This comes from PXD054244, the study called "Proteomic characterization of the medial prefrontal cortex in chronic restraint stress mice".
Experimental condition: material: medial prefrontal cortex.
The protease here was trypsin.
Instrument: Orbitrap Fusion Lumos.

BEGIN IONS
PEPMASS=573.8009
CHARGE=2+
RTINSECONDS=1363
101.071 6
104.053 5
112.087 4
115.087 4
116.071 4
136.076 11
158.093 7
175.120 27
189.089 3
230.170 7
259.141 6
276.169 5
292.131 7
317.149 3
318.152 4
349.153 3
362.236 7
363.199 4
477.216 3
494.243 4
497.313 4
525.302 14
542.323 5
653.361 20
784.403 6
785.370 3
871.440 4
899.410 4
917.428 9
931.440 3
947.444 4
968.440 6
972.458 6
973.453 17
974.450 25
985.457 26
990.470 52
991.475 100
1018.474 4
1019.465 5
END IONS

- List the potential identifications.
  (+304.21)-GYQMSTR
Certainty: high, 99%

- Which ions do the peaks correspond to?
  {"y1": 175.120, "b3": 653.361, "b2": 525.302, "Y immonium": 136.076, "y1-NH3": 158.093, "b1": 362.236, "b4": 784.403, "Q immonium": 101.071, "y2-NH3": 259.141, "y2": 276.169, "M immonium": 104.053, "y4": 494.243, "a2": 497.313, "y3": 363.199, "R-NH3 immonium": 112.087, "b5": 871.440, "y4-NH3": 477.216, "y6": 785.370}

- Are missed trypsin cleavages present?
  No missed cleavages.